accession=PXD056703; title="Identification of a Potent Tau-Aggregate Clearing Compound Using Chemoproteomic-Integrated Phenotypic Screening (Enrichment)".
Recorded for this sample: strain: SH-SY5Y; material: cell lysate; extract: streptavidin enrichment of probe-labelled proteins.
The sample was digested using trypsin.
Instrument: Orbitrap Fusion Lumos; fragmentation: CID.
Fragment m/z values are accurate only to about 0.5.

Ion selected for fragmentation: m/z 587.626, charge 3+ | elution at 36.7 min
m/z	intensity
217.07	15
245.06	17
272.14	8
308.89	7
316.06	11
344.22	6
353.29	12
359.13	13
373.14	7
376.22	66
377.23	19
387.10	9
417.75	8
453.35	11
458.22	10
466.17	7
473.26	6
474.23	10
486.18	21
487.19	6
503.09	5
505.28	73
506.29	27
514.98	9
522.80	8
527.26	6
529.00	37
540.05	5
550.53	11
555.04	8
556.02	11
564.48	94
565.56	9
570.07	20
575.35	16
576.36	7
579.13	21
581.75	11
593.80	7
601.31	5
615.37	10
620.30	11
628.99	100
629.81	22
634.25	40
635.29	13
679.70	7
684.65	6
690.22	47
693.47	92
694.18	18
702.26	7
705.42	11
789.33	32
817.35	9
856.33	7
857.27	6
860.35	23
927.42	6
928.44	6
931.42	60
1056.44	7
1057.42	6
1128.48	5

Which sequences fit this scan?
AQHEQYVAEAEEK(+229.16) [99%]

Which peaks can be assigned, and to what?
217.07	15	?
245.06	17	?
272.14	8	?
308.89	7	?
316.06	11	?
344.22	6	?
353.29	12	y4++
359.13	13	y1-NH3
373.14	7	?
376.22	66	y1
377.23	19	y1 M+1
387.10	9	?
417.75	8	y5++
453.35	11	y6++
458.22	10	?
466.17	7	b4
473.26	6	?
474.23	10	?
486.18	21	?
487.19	6	?
503.09	5	?
505.28	73	y2
506.29	27	y2 M+1
514.98	9	?
522.80	8	?
527.26	6	?
529.00	37	b9++
540.05	5	?
550.53	11	?
555.04	8	?
556.02	11	?
564.48	94	b10++
565.56	9	?
570.07	20	?
575.35	16	y8-H2O++
576.36	7	?
579.13	21	?
581.75	11	precursor-H2O+++
593.80	7	?
601.31	5	?
615.37	10	?
620.30	11	?
628.99	100	b11++
629.81	22	?
634.25	40	y3
635.29	13	y3 M+1
679.70	7	?
684.65	6	?
690.22	47	?
693.47	92	b12++
694.18	18	?
702.26	7	?
705.42	11	y4
789.33	32	?
817.35	9	y5-NH3
856.33	7	b7
857.27	6	?
860.35	23	?
927.42	6	b8
928.44	6	?
931.42	60	?
1056.44	7	b9
1057.42	6	?
1128.48	5	?

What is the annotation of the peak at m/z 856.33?
Ion: b7. m/z: 856.33. Corresponds to the first 7 residues (AQHEQYV), charge 1+.

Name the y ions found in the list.
y1, y2, y3, y4, y5 and y6.

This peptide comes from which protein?
CAP-Gly domain-containing linker protein 2 (CLIP2, Q9UDT6), residues 401 to 413.

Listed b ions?
b4, b7, b8, b9, b10, b11 and b12.